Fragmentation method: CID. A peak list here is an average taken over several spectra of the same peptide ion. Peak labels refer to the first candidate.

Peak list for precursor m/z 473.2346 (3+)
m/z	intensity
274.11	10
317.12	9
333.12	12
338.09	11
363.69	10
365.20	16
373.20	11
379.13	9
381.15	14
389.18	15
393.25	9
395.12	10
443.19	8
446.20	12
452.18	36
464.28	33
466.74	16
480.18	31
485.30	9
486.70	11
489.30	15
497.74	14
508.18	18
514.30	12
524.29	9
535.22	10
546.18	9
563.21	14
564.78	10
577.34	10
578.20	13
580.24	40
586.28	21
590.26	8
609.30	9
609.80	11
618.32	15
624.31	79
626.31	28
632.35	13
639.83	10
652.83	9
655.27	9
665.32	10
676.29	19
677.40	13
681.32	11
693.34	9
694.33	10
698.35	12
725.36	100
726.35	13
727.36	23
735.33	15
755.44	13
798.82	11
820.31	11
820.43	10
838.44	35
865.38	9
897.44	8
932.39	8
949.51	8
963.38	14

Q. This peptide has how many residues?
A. 12 amino acid residues.

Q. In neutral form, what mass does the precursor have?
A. 1416.682 Da, which is the difference m/z − 1.00728 multiplied by 3.

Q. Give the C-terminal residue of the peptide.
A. Lysine [K].

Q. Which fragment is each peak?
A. y(3) +FVK (393.25), y(4) +A (464.28), y(5) +C[Carbamidomethyl] (624.31), y(6) +T (725.36), y(7) +L (838.44), b(4) (452.18), b(5) +Q (580.24), b(6) +L (693.34), y(7)-H2O (820.43), y(8)-NH3 (949.51), y(11)-NH3^2 (665.32), b(5)-NH3 (563.21), b(6)-NH3 (676.29), b(7)-NH3^2 (389.18), internal-TC[Carbamidomethyl]A (333.12), internal-C[Carbamidomethyl]AF (379.13), internal-HDQ (381.15), internal-LTC[Carbamidomethyl]A (446.20), internal-TC[Carbamidomethyl]AF (480.18)

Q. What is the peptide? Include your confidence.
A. AHDQQLTC[Carbamidomethyl]AFVK (0.99)